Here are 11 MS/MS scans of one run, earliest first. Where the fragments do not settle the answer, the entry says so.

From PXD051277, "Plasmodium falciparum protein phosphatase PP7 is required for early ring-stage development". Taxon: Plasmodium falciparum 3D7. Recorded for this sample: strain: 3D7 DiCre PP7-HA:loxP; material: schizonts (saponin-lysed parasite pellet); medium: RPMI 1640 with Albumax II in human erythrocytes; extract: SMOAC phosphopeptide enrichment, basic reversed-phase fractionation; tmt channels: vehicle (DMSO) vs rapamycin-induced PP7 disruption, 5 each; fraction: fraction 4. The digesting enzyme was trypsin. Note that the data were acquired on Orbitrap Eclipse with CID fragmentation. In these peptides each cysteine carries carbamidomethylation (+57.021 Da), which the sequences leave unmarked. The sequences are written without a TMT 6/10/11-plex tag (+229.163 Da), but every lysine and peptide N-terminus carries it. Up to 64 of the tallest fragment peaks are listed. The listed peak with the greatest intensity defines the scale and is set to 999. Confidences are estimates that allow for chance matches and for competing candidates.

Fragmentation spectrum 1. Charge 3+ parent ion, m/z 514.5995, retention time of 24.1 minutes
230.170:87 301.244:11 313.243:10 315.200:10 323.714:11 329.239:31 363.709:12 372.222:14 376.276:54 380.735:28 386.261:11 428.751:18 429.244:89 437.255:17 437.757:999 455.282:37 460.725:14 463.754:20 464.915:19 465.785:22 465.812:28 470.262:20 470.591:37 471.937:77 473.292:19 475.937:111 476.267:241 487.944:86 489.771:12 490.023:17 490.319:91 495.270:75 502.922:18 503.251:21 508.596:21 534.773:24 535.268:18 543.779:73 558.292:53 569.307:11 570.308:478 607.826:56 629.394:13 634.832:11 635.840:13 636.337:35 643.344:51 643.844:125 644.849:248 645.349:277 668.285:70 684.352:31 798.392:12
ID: VGS[+79.9663]DNNRNK
How sure: 99%
Precursor error: +0.1 ppm; Backbone bonds with an ion: 8 of 8; Protein: Uncharacterized protein (PF3D7_0203600, O96137); Residues: 178-186; Stretches of unproven order: none
Labelled peaks:
230.17: whole tag
301.24: a1
315.20: y3-17^2
323.71: y3^2
329.24: b1
372.22: y4-17^2
376.28: y1
380.74: y4^2
386.26: b2
429.24: y5-17^2
437.76: y5^2
455.28: b3-98
473.29: y2-17
490.32: y2
495.27: y6^2
508.60: precursor-18^3
534.77: b8-98^2
558.29: y8-98^2
570.31: b4-98
629.39: y3-17
668.29: b4
684.35: b5-98
798.39: b6-98

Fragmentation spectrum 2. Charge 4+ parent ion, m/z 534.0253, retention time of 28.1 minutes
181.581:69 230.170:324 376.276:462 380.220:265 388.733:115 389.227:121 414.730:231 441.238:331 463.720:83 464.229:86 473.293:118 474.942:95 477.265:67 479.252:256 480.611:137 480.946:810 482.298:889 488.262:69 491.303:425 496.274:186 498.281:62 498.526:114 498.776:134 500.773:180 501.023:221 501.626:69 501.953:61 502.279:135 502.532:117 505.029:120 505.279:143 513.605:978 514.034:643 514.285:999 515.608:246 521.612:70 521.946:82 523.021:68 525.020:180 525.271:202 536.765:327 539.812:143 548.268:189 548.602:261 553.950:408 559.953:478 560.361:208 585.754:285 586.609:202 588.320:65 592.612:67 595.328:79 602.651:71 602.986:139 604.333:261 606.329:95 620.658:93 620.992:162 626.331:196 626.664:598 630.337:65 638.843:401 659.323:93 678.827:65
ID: NSTARS[+79.9663]EDKDDK
How sure: 90%
Alternative assignments: NS[+79.9663]TARSEDKDDK [5%]
Precursor error: +0.1 ppm; Backbone bonds with an ion: 7 of 11; Protein: Uncharacterized protein (PF3D7_0918700, Q8I2W6); Residues: 321-332; Stretches of unproven order: N1-R5
Labelled peaks (best match):
230.17: whole tag
376.28: y1
380.22: b5^2
414.73: b6-98^2
463.72: b6^2
473.29: y2-18
479.25: b7-98^2
482.30: y4^2
491.30: y2
514.29: b3-18
536.77: b8-98^2
539.81: y5^2
548.27: b10^3
548.60: b10^3 M+1
585.75: b8^2
586.61: b11^3
588.32: y3-18
595.33: y6-18^2
604.33: y6^2
606.33: y3
638.84: y7-98^2
678.83: y7-18^2

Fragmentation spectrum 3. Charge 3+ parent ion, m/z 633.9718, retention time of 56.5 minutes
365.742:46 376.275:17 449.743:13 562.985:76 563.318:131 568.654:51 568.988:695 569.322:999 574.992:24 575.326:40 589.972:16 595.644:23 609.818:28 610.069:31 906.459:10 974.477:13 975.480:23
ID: SYLS[+79.9663]NES[+79.9663]PTRK
How sure: 25%
Alternative assignments: S[+79.9663]YLSNES[+79.9663]PTRK [20%]; S[+79.9663]YLS[+79.9663]NESPTRK [5%]; none of these [50%]
Labelled peaks (best match):
365.74: y4^2
376.28: y1

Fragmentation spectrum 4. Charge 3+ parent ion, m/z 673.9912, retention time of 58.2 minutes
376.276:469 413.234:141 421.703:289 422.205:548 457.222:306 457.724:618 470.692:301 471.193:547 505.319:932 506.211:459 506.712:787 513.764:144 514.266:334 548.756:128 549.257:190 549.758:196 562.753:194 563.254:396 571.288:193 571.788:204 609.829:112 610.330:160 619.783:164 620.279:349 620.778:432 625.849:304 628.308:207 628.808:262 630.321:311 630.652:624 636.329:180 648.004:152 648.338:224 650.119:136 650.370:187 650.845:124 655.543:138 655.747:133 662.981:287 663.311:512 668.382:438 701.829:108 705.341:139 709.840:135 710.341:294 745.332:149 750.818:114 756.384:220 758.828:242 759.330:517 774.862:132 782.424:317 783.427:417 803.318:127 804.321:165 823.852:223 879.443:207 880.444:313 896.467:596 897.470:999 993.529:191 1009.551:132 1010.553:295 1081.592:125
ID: NS[+79.9663]YEHAINNYEK
How sure: 99%
Precursor error: +0.6 ppm; Backbone bonds with an ion: 8 of 11; Protein: Uncharacterized protein (PF3D7_1464500, Q8IKJ2); Residues: 2130-2141; Stretches of unproven order: N1-E4
Labelled peaks:
376.28: y1
413.23: b2-98
421.70: b5-98^2
457.22: b6-98^2
470.69: b5^2
505.32: y2
506.21: b6^2
513.76: b7-98^2
562.75: b7^2
650.37: y3-18
668.38: y3
705.34: b4-98
782.42: y4
803.32: b4
879.44: y5-17
896.47: y5
1009.55: y6

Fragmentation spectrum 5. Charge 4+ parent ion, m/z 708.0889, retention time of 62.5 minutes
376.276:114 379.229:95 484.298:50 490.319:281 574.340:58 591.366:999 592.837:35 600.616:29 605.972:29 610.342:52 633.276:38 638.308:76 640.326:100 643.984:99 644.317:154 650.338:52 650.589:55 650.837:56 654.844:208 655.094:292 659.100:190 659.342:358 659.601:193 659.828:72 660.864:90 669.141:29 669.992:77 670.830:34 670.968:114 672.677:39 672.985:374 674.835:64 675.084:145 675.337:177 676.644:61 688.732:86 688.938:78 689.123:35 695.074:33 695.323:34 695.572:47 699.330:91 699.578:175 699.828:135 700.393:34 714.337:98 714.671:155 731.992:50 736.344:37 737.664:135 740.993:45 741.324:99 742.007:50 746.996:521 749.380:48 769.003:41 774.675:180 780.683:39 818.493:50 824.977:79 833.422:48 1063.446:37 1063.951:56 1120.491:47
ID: SRNGLPLSEHS[+79.9663]S[+79.9663]NENNITNK
How sure: 75%
Alternative assignments: SRNGLPLS[+79.9663]EHS[+79.9663]SNENNITNK [5%]; SRNGLPLS[+79.9663]EHSS[+79.9663]NENNITNK [5%]
Protein: Regulator of chromosome condensation-PP1-interacting protein (PF3D7_0919900, Q8I2V4); Residues: 2708-2727
Labelled peaks (best match):
376.28: y1
379.23: b5^2
484.30: b7^2
490.32: y2
574.34: y3-17
591.37: y3
633.28: b14^3
660.86: b10^2
747.00: b17^3
780.68: b18^3
818.49: y5
1063.45: b16^2
1063.95: b16^2 M+1

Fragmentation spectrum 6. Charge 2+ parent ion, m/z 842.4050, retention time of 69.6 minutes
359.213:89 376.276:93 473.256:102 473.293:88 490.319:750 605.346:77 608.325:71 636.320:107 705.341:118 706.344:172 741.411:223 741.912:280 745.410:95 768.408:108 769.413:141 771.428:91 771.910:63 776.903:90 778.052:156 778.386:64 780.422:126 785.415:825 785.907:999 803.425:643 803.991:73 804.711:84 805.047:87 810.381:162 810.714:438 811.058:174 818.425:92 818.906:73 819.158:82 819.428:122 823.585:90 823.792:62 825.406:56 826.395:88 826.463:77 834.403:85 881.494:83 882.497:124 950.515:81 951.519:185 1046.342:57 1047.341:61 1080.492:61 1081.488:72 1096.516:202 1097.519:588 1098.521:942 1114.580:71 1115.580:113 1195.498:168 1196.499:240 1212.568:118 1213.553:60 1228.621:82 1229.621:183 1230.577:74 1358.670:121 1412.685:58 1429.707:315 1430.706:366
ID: ENYS[+79.9663]IYDNK
How sure: 99%
Precursor error: -0.2 ppm; Backbone bonds with an ion: 8 of 8; Protein: Protein CINCH (PF3D7_0407800, Q9U0K8); Residues: 518-526; Stretches of unproven order: none
Labelled peaks:
359.21: b1
376.28: y1
473.26: b2
473.29: y2-17
490.32: y2
605.35: y3
608.33: a3
636.32: b3
705.34: b4-98
768.41: y4
818.43: b5-98
881.49: y5
950.52: y6-98
1096.52: b7-98

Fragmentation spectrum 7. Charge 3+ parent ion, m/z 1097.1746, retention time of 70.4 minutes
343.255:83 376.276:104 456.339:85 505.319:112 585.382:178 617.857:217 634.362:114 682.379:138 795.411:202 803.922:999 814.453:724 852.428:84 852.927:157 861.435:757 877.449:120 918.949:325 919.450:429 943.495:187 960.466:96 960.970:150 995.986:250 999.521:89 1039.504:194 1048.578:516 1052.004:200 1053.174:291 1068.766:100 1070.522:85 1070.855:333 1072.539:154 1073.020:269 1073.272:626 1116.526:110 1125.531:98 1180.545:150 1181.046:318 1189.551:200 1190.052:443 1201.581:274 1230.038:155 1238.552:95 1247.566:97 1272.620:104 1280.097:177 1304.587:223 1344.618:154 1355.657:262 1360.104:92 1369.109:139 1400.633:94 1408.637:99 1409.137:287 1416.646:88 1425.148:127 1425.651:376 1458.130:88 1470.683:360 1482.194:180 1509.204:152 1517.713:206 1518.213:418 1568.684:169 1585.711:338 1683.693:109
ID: ILENDEEEAT[+79.9663]DDNEEKNEEEK
How sure: 99%
Precursor error: +0.1 ppm; Backbone bonds with an ion: 17 of 20; Protein: Kelch domain-containing protein, putative (PF3D7_1468100, Q8IKF6); Residues: 2496-2516; Stretches of unproven order: N4-D5, N13-E14, N17-E18
Labelled peaks:
343.26: b1
376.28: y1
456.34: b2
505.32: y2
585.38: b3
617.86: y6^2
634.36: y3
682.38: y7^2
795.41: y9-17^2
803.92: y9^2
814.45: b5
852.43: y10-18^2
852.93: y10-17^2
861.44: y10^2
877.45: y5
918.95: y11^2
919.45: y11^2 M+1
943.50: b6
960.47: y12-98^2
960.97: y12-98^2 M+1
995.99: y13-98^2
1072.54: b7
1189.55: y16-98^2
1190.05: y16-98^2 M+1
1201.58: b8
1272.62: b9
1355.66: b10-98
1408.64: b20-98^2
1409.14: b20-98^2 M+1
1425.15: y20-98^2
1425.65: y20-98^2 M+1
1470.68: b11-98
1585.71: b12-98
1683.69: b12

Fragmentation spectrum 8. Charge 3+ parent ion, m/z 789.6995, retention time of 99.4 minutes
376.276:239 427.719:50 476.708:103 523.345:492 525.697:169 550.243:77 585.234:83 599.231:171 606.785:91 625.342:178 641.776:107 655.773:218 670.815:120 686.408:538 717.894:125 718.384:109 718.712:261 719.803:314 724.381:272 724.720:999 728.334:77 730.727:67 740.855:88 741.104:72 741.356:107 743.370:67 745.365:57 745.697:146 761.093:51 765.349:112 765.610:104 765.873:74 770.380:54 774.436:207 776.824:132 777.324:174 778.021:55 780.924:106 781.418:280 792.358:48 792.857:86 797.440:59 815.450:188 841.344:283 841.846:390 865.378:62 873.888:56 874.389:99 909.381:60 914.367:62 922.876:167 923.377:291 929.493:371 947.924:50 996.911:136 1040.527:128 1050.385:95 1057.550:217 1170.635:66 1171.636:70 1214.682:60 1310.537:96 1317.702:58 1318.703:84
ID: QRS[+79.9663]S[+79.9663]SDFIQNEYFK
How sure: 35%
Alternative assignments: QRS[+79.9663]SS[+79.9663]DFIQNEYFK [30%]; QRSS[+79.9663]S[+79.9663]DFIQNEYFK [30%]
Protein: Vacuolar protein sorting-associated protein 9, putative (PF3D7_0815800, Q8IAZ5); Residues: 299-312
Labelled peaks (best match):
376.28: y1
476.71: b6-98^2
523.35: y2
525.70: b6^2
550.24: b7-98^2
599.23: b7^2
606.79: b8-98^2
655.77: b8^2
670.82: b9-98^2
686.41: y3
719.80: b9^2
776.82: b10^2
777.32: b10^2 M+1
792.36: b11-98^2
792.86: b11-98^2 M+1
797.44: y4-18
815.45: y4
841.34: b11^2
841.85: b11^2 M+1
873.89: b12-98^2
874.39: b12-98^2 M+1
914.37: b12-17^2
922.88: b12^2
923.38: b12^2 M+1
929.49: y5
1040.53: y6-17
1050.39: b6
1057.55: y6
1170.64: y7
1171.64: y7 M+1
1310.54: b8
1317.70: y8
1318.70: y8 M+1

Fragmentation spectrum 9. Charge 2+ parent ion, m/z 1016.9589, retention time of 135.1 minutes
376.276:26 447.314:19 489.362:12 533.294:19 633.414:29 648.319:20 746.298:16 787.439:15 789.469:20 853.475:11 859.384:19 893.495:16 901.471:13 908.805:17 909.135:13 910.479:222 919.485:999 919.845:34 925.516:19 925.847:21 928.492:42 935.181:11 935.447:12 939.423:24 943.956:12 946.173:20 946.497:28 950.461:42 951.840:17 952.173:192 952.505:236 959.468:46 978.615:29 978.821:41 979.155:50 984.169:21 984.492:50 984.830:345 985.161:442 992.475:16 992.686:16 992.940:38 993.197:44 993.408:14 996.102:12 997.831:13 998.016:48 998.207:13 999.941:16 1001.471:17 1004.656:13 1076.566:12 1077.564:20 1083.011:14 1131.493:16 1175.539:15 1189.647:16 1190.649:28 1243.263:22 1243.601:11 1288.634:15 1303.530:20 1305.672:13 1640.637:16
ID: S[+79.9663]FSDIS[+79.9663]NMEGSLK
How sure: 45%
Alternative assignments: SFS[+79.9663]DIS[+79.9663]NMEGSLK [45%]
Protein: EF-hand calcium-binding domain-containing protein, putative (PF3D7_1025000, Q8IJF4); Residues: 136-148
Labelled peaks (best match):
376.28: y1
489.36: y2
533.29: b3-98
633.41: y4
648.32: b4-98
746.30: b4
859.38: b5
893.50: y6
1076.57: y8-98
1189.65: y9-98

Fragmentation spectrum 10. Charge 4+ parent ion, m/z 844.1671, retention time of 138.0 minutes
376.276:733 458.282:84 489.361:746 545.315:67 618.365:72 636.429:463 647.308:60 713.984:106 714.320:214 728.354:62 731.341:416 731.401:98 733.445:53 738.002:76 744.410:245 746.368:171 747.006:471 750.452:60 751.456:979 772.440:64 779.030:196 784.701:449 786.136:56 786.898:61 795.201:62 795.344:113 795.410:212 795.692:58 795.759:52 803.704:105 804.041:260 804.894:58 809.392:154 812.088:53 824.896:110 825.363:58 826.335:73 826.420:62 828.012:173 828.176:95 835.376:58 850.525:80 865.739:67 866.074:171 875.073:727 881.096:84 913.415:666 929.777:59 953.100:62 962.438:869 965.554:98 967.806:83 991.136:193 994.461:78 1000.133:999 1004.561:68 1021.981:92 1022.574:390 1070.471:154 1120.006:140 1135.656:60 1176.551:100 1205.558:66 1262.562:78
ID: HNDQM[+15.9949]KEEEES[+79.9663]EVVLGDVDFLK
How sure: 90%
Precursor error: -0.4 ppm; Backbone bonds with an ion: 9 of 21; Protein: Putative histone-lysine N-methyltransferase 1 (SET1, C6KTD2); Residues: 4645-4666; Stretches of unproven order: H1-V13
Labelled peaks:
376.28: y1
489.36: y2
636.43: y3
713.98: b13^3
714.32: b13^3 M+1
733.45: y4-18
747.01: b14^3
751.46: y4
784.70: b15^3
803.70: b16^3
804.04: b16^3 M+1
850.53: y5
875.07: b18^3
913.42: b19^3
962.44: b20^3
965.55: y6
1000.13: b21^3
1004.56: y7-18
1022.57: y7
1070.47: b13^2
1120.01: b14^2
1135.66: y8
1176.55: b15^2
1262.56: b17^2

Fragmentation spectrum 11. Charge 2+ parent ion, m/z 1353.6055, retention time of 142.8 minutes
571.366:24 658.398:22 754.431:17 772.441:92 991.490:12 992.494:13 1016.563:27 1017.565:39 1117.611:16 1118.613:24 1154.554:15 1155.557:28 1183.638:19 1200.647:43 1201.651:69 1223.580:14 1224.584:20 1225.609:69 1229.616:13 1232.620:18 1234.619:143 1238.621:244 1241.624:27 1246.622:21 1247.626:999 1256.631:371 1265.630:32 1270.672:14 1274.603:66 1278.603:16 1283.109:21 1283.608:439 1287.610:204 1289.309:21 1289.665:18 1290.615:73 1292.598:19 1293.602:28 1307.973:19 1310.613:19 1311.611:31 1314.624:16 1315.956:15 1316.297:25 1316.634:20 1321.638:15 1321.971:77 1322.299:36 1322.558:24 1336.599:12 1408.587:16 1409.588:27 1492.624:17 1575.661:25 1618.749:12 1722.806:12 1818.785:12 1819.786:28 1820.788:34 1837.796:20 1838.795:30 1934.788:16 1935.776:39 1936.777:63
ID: DILSNPFTT[+79.9663]SS[+79.9663]YNEENEK
How sure: 60%
Alternative assignments: DILSNPFTT[+79.9663]S[+79.9663]SYNEENEK [20%]; none of these [20%]
Protein: Uncharacterized protein (PF3D7_0822900, Q8IB63); Residues: 472-489
Labelled peaks (best match):
571.37: b3
658.40: b4
754.43: b5-18
772.44: b5
991.49: y6
992.49: y6 M+1
1016.56: b7
1117.61: b8
1154.55: y7
1200.65: b9-98
1223.58: y8-98
1224.58: y8-98 M+1
1310.61: y9-98
1408.59: y9